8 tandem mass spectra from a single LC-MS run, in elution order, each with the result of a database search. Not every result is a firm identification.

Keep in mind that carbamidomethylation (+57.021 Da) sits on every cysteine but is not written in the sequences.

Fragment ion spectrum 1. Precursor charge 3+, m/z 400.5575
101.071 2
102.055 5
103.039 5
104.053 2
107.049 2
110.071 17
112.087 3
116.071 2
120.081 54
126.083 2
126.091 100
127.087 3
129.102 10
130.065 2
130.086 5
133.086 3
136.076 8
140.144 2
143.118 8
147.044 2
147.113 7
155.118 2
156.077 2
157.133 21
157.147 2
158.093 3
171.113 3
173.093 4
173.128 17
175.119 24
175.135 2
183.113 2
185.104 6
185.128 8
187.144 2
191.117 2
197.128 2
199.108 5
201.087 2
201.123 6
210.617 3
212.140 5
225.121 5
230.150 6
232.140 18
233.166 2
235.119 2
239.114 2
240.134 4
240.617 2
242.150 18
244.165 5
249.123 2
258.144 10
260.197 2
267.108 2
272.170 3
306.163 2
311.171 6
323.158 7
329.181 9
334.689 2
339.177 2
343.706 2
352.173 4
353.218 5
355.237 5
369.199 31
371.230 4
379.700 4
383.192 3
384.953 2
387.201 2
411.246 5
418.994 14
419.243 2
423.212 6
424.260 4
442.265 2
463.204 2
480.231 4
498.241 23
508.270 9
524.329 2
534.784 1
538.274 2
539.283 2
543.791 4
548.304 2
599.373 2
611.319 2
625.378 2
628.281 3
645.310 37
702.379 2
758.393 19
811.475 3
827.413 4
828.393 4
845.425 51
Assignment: LAK[Acetyl]SLFEHGR
Reliability: confident, 99%
Assignments:
| m/z | ion |
|---|---|
| 126.091 | immonium K(ac)-NH3 |
| 120.081 | immonium F |
| 845.425 | y7 |
| 645.310 | y5 |
| 369.199 | y3 |
| 175.119 | y1 |
| 498.241 | y4 |
| 157.133 | a2 |
| 758.393 | y6 |
| 242.150 | int. AK[Acetyl] |
| 232.140 | y2 |
| 110.071 | immonium H |
| 173.128 | int. SL-CO |
| 258.144 | int. K[Acetyl]S |
| 508.270 | y8^2 |
| 329.181 | int. AK[Acetyl]S |
| 185.128 | b2 |
| 143.118 | immonium K(ac) |
| 323.158 | y5^2 |
| 230.150 | int. K[Acetyl]S-CO |
| 201.123 | int. SL |
| 185.104 | y3^2 |
| 311.171 | int. AK[Acetyl]S-H2O |
| 423.212 | y7^2 |
| 102.055 | immonium E |
| 353.218 | int. K[Acetyl]SL-H2O |
| 355.237 | b3 |
| 424.260 | b4-H2O |
| 827.413 | y7-H2O |
| 828.393 | y7-NH3 |
| 543.791 | y9^2 |
| 352.173 | y3-NH3 |
| 480.231 | y4-H2O |
| 371.230 | int. K[Acetyl]SL |
| 240.134 | int. K[Acetyl]S-H2O |
| 379.700 | y6^2 |
| 112.087 | immonium R-NH3 |
| 628.281 | y5-NH3 |
| 158.093 | y1-NH3 |
| 267.108 | int. EH |
| 442.265 | b4 |
| 239.114 | int. EH-CO |
| 240.617 | y4-H2O^2 |
| 183.113 | int. SL-H2O |
| 534.784 | y9-H2O^2 |

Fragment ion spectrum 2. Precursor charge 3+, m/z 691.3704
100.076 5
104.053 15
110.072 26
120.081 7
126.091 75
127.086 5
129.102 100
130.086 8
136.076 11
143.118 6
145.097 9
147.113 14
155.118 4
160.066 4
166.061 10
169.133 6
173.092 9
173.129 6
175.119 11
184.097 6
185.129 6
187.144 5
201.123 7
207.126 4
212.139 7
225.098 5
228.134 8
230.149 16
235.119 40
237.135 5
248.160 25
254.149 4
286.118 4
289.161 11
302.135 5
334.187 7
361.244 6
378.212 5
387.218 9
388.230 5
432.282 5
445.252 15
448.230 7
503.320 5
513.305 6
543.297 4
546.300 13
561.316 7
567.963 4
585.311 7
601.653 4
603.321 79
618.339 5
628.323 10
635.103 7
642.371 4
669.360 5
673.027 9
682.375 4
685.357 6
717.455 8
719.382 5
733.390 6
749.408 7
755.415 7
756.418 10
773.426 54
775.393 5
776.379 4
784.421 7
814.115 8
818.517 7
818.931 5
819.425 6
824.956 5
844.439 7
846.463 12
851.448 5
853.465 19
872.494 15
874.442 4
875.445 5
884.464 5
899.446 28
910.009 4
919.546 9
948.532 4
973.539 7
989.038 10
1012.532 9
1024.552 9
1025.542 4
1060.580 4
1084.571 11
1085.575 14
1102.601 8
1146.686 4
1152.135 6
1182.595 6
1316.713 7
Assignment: KLAAEN[Deamidated]GVDLSTVK[Acetyl]GTGVGGR
Reliability: fairly confident, 90%
Assignments:
| m/z | ion |
|---|---|
| 603.321 | y7 |
| 126.091 | immonium K(ac)-NH3 |
| 773.426 | y8 |
| 899.446 | b9 |
| 445.252 | y5 |
| 872.494 | y9 |
| 546.300 | y6 |
| 175.119 | y1 |
| 289.161 | y3 |
| 628.323 | b6 |
| 387.218 | y8^2 |
| 1012.532 | b10 |
| 755.415 | y8-H2O |
| 973.539 | y10 |
| 784.421 | b8 |
| 585.311 | y7-H2O |
| 685.357 | b7 |
| 143.118 | immonium K(ac) |
| 1182.595 | b12-H2O |
| 513.305 | b5 |
| 378.212 | y8-H2O^2 |
| 388.230 | y4 |
| 1060.580 | y11 |

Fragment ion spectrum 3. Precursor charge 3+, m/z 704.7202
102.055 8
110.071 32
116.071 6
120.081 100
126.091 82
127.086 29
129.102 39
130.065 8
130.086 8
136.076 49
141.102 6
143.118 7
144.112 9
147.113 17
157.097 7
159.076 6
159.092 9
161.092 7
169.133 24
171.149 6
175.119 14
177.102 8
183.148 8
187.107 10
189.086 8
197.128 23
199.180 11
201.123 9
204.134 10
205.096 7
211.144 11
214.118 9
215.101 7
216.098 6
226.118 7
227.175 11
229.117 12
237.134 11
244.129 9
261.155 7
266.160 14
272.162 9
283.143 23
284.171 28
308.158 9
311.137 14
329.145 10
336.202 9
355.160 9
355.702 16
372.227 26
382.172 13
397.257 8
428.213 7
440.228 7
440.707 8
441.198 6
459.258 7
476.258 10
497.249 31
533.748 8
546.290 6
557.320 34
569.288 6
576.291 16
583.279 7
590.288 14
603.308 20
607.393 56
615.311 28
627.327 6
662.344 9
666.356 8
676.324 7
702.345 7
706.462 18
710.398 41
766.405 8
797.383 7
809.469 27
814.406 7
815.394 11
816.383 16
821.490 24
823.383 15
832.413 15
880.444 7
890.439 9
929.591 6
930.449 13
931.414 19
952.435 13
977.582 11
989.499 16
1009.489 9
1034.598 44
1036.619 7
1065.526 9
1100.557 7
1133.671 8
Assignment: STK[Carbamyl]TNTVGFVGGVDVPLIHK
Reliability: tentative, 45%
Other possibilities: [Carbamyl]-STKTNTVGFVGGVDVPLIHK, doubtful, 20%
Assignments (first sequence):
| m/z | ion |
|---|---|
| 120.081 | immonium F |
| 607.393 | y5 |
| 1034.598 | y10 |
| 710.398 | y14-NH3^2 |
| 129.102 | y1-H2O |
| 110.071 | immonium H |
| 284.171 | y2 |
| 821.490 | y7 |
| 706.462 | y6 |
| 147.113 | y1 |
| 832.413 | b8 |
| 266.160 | y2-H2O |
| 815.394 | b8-NH3 |
| 977.582 | y9 |
| 329.145 | int. GGVD |
| 214.118 | int. VGG |
| 397.257 | y3 |
| 130.086 | y1-NH3 |
| 1133.671 | y11 |
| 189.086 | b2 |
| 676.324 | b6 |
| 814.406 | b8-H2O |
| 161.092 | a2 |

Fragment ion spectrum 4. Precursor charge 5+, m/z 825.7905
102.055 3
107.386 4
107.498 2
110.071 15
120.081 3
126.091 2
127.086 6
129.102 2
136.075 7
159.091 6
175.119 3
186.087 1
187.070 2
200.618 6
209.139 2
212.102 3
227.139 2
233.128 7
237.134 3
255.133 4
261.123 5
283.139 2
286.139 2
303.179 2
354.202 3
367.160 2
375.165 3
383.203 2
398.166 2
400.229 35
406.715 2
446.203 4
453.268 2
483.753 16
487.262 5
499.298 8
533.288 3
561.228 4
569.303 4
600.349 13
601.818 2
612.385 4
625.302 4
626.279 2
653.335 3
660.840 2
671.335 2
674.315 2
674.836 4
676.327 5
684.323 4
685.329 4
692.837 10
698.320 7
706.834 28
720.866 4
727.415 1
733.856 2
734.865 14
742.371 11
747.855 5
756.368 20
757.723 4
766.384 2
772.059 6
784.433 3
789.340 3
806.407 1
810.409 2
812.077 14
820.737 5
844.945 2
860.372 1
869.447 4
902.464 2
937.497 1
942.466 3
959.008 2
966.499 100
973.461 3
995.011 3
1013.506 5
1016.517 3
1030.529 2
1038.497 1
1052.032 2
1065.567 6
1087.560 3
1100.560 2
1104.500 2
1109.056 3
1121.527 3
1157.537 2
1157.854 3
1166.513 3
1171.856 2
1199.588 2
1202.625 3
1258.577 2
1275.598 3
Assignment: RPESVPFEAWFK[Acetyl]TEGFEVHHPESVCEGEGDLVPAGR at M+1
Reliability: fairly confident, 90%
Assignments:
| m/z | ion |
|---|---|
| 400.229 | y4 |
| 110.071 | immonium H |
| 499.298 | y5 |
| 159.091 | immonium W |
| 200.618 | y4^2 |
| 1013.506 | b9 |
| 569.303 | b5 |
| 612.385 | y6 |
| 784.433 | y8 |
| 237.134 | b2-NH3 |
| 102.055 | immonium E |
| 120.081 | immonium F |
| 942.466 | b8 |
| 1275.598 | b21^2 |
| 175.119 | y1 |
| 1104.500 | y29^3 |
| 383.203 | b3 |
| 303.179 | y3 |
| 1199.588 | b10 |
| 126.091 | immonium K(ac)-NH3 |
| 286.139 | int. GDL |
| 727.415 | y7 |

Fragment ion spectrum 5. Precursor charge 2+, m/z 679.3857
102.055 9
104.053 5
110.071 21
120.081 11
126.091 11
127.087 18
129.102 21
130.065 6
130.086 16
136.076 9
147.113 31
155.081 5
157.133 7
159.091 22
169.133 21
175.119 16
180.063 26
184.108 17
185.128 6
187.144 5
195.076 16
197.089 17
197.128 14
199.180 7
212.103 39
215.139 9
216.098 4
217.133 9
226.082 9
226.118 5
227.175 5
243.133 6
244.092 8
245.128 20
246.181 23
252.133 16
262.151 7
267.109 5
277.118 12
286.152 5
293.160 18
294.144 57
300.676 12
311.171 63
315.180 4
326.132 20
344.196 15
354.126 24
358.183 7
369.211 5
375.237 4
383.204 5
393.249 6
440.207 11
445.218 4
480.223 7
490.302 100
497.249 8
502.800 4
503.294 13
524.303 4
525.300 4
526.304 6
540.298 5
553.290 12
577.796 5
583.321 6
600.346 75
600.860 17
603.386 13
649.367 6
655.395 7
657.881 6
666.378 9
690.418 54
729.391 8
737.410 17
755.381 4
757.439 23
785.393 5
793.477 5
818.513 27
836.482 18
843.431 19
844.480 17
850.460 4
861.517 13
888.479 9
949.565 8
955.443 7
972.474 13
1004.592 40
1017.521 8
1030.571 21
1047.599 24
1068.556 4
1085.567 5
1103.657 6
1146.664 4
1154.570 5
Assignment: NPVWK[Carbamyl]SLPFVK
Reliability: fairly confident, 90%
Assignments:
| m/z | ion |
|---|---|
| 490.302 | y4 |
| 311.171 | b3 |
| 294.144 | b3-NH3 |
| 690.418 | y6 |
| 212.103 | b2 |
| 147.113 | y1 |
| 1047.599 | y8 |
| 246.181 | y2 |
| 159.091 | immonium W |
| 129.102 | y1-H2O |
| 169.133 | int. PV-CO |
| 1030.571 | y8-NH3 |
| 245.128 | int. PF |
| 293.160 | b3-H2O |
| 184.108 | a2 |
| 130.086 | y1-NH3 |
| 195.076 | b2-NH3 |
| 344.196 | int. PFV |
| 197.128 | int. PV |
| 861.517 | y7 |
| 603.386 | y5 |
| 120.081 | immonium F |
| 217.133 | int. PF-CO |
| 497.249 | b4 |
| 480.223 | b4-NH3 |
| 393.249 | y3 |
| 383.204 | int. PVW |
| 850.460 | b7-H2O |
| 524.303 | y8^2 |
| 445.218 | int. WK[Carbamyl]S |
| 375.237 | y3-H2O |
| 1146.664 | y9 |
| 755.381 | b6 |

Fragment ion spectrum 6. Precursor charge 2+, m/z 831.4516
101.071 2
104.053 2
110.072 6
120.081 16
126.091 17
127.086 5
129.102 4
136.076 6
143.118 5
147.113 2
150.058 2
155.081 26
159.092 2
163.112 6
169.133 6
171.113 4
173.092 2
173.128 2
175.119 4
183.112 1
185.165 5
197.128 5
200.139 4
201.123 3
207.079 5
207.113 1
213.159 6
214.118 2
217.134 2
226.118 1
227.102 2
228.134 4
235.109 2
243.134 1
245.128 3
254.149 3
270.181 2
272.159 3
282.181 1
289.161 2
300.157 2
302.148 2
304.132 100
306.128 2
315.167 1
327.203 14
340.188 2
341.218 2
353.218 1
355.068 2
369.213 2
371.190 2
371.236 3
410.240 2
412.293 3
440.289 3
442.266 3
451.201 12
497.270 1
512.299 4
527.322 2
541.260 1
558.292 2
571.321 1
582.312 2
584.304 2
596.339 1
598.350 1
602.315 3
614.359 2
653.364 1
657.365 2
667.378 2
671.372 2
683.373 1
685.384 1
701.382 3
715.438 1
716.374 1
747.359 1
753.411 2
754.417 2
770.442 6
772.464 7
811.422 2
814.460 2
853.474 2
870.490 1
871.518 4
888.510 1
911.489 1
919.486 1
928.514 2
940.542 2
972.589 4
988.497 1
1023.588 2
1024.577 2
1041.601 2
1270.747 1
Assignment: IVNISSGVTK[Acetyl]VAFPGM
Reliability: confident, 99%
Assignments:
| m/z | ion |
|---|---|
| 304.132 | y3 |
| 155.081 | int. PG |
| 126.091 | immonium K(ac)-NH3 |
| 120.081 | immonium F |
| 327.203 | b3 |
| 451.201 | y4 |
| 770.442 | b8 |
| 213.159 | b2 |
| 143.118 | immonium K(ac) |
| 127.086 | int. PG-CO |
| 207.079 | y2 |
| 185.165 | a2 |
| 171.113 | int. VA |
| 228.134 | int. NI |
| 512.299 | b10-H2O^2 |
| 200.139 | int. NI-CO |
| 442.266 | int. TK[Acetyl]VA |
| 272.159 | int. TK[Acetyl] |
| 440.289 | b4 |
| 412.293 | a4 |
| 254.149 | int. TK[Acetyl]-H2O |
| 245.128 | int. FP |
| 201.123 | int. IS |
| 1041.601 | b10 |
| 614.359 | b6 |
| 527.322 | b5 |
| 1023.588 | b10-H2O |
| 150.058 | y1 |
| 217.134 | int. FP-CO |
| 853.474 | b9-H2O |
| 341.218 | int. K[Acetyl]VA |
| 214.118 | int. VN |
| 671.372 | b7 |
| 104.053 | immonium M |
| 173.128 | int. IS-CO |
| 1024.577 | b10-NH3 |
| 270.181 | int. K[Acetyl]V |
| 753.411 | b8-NH3 |
| 302.148 | int. FPG |
| 716.374 | y14-H2O^2 |
| 315.167 | int. NIS |
| 653.364 | b7-H2O |
| 183.112 | int. IS-H2O |
| 596.339 | b6-H2O |

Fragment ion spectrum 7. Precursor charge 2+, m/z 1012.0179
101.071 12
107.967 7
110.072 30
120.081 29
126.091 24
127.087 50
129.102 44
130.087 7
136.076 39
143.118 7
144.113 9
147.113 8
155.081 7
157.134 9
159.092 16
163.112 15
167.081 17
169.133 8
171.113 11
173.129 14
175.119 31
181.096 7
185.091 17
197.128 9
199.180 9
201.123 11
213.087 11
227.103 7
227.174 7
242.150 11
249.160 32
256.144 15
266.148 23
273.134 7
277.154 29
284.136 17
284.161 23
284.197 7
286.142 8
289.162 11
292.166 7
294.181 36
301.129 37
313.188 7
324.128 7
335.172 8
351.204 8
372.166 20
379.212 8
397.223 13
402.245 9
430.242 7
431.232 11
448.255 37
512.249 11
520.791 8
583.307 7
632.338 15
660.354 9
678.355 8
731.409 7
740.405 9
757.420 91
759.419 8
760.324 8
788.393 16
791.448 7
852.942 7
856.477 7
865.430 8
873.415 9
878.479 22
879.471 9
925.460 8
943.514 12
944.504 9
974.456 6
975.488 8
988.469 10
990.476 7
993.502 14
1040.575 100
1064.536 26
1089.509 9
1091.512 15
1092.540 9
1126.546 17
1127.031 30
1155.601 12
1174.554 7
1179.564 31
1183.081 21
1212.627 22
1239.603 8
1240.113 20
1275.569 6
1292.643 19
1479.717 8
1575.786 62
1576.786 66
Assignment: IYK[Carbamyl]PWLDADFVTELGGR
Reliability: fairly confident, 90%
Assignments:
| m/z | ion |
|---|---|
| 1576.786 | y14 isotope |
| 1575.786 | y14 |
| 136.076 | immonium Y |
| 448.255 | b3 |
| 249.160 | a2 |
| 1179.564 | y11 |
| 175.119 | y1 |
| 277.154 | b2 |
| 120.081 | immonium F |
| 1064.536 | y10 |
| 878.479 | y8 |
| 1292.643 | b10 |
| 159.092 | immonium W |
| 788.393 | y14^2 |
| 632.338 | y6 |
| 993.502 | y9 |
| 397.223 | int. PWL |
| 431.232 | b3-NH3 |
| 512.249 | int. PWLD |
| 289.162 | y3 |
| 402.245 | y4 |
| 975.488 | y9-H2O |
| 865.430 | y15-NH3^2 |
| 430.242 | b3-H2O |
| 731.409 | y7 |

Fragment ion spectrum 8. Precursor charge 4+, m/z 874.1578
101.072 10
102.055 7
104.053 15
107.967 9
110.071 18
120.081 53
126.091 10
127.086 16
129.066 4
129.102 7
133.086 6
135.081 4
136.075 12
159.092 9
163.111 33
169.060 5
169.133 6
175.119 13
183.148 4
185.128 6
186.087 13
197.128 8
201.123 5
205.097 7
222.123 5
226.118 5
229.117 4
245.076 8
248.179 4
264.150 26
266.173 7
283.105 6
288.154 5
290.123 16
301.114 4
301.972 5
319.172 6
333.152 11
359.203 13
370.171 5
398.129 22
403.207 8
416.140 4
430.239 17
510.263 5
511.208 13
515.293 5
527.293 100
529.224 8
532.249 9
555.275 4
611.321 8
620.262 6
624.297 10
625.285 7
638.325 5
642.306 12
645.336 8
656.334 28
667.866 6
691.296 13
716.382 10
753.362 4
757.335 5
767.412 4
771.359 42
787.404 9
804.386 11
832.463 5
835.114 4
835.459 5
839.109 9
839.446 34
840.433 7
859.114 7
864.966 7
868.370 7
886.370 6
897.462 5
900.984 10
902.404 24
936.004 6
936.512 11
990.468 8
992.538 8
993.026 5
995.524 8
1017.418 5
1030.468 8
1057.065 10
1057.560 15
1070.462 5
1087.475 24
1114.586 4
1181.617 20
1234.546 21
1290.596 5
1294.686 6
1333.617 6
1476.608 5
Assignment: EGNDLIDEMSESGVIDK[Acetyl]TALVFGQMDEPPGTR at M+1
Reliability: confident, 99%
Assignments:
| m/z | ion |
|---|---|
| 527.293 | y5 |
| 120.081 | immonium F |
| 771.359 | y7 |
| 656.334 | y6 |
| 264.150 | y5^2 |
| 1087.475 | y10 |
| 902.404 | y8 |
| 398.129 | b4-H2O |
| 1234.546 | y11 |
| 430.239 | y4 |
| 104.053 | immonium M |
| 175.119 | y1 |
| 186.087 | int. GQ |
| 511.208 | b5-H2O |
| 642.306 | b6 |
| 333.152 | int. FGQ |
| 126.091 | immonium K(ac)-NH3 |
| 101.072 | immonium Q |
| 624.297 | b6-H2O |
| 245.076 | int. DE |
| 529.224 | b5 |
| 1030.468 | y9 |
| 868.370 | b8-H2O |
| 102.055 | a1 |
| 205.097 | int. FG |
| 625.285 | b6-NH3 |
| 185.128 | int. AL |
| 1333.617 | y12 |
| 886.370 | b8 |
| 283.105 | b3-H2O |
| 1476.608 | b14 |
| 201.123 | int. DL-CO |
| 638.325 | y6-H2O |
| 1017.418 | b9 |
| 169.060 | b2-H2O |
| 1070.462 | y10-NH3 |
| 510.263 | y5-NH3 |
| 757.335 | b7 |
| 229.117 | int. DL |
| 301.114 | b3 |
| 416.140 | b4 |

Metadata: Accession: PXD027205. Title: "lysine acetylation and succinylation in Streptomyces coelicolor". Sampled organism(s): Streptomyces coelicolor. Conditions of this sample: strain: M145; material: mycelium cells; medium: TSB with 50 mM glucose; time: log phase, 2 days. The protease used was trypsin. The mass spectrometer used was Q Exactive HF-X, with HCD as the fragmentation method.